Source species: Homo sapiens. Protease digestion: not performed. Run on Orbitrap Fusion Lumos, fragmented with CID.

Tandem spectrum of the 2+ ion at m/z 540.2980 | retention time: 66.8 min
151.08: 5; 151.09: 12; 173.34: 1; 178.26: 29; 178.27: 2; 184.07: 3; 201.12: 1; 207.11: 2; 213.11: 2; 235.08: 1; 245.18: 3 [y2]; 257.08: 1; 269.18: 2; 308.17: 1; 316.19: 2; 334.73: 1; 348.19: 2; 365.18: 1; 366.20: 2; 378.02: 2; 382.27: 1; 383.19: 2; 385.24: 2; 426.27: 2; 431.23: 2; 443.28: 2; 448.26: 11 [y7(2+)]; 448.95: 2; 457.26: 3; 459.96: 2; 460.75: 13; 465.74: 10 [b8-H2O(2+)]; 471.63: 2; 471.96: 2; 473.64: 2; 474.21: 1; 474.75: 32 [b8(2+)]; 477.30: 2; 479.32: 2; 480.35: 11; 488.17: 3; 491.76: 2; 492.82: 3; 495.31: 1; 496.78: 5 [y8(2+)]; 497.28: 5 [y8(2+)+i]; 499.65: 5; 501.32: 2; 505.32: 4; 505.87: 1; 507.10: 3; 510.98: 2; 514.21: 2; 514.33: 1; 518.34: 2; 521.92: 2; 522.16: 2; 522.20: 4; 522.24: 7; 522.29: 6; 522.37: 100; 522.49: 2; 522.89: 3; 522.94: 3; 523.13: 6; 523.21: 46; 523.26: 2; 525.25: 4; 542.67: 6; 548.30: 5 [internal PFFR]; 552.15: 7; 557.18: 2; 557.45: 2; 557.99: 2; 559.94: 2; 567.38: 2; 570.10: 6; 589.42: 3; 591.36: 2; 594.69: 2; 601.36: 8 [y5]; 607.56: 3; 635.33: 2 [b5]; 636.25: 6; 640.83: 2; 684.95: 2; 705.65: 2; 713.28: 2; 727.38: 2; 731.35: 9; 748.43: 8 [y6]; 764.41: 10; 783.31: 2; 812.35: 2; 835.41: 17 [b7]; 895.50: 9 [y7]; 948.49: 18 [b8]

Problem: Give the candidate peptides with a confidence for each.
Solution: {"SPFFREALL": "near certain, 99%"}

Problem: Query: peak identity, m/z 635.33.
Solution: That peak, m/z 635.33, is b5: the first 5 residues (SPFFR), charge 1+.

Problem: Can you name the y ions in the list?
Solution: y2, y5, y6, y7 and y8.

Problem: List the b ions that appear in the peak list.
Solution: b5, b7 and b8.

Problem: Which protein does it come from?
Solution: Zinc finger and BTB domain-containing protein 4 (ZBTB4, Q9P1Z0), residues 52 to 60.